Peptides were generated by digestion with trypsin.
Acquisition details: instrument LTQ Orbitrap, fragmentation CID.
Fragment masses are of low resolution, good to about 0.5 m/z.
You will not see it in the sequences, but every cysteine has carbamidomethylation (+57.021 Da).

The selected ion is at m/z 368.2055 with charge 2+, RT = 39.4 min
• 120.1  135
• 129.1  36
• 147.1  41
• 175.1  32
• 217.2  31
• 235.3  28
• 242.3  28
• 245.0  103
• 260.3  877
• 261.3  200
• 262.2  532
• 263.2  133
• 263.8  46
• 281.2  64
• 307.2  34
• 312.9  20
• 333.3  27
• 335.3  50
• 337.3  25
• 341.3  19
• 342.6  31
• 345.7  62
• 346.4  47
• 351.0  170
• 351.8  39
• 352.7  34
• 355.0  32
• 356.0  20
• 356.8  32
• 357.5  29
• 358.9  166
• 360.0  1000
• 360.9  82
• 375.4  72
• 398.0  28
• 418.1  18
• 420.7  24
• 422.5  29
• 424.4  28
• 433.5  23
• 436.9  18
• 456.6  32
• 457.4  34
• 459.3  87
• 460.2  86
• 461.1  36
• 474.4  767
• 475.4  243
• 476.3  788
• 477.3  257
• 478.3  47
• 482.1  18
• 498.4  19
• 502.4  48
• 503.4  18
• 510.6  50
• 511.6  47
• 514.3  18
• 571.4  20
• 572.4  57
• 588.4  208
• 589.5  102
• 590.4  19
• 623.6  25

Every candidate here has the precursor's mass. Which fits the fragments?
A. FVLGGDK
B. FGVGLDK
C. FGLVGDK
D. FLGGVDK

D, namely FLGGVDK. Matching b and y ions: 7 for A, 7 for B, 6 for C and 9 for D.

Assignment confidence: secure, 99%
Matched peaks: y2 (262.2) | y5 (475.4) | y6 (588.4) | b2 (261.3) | b4 (375.4) | b5 (474.4)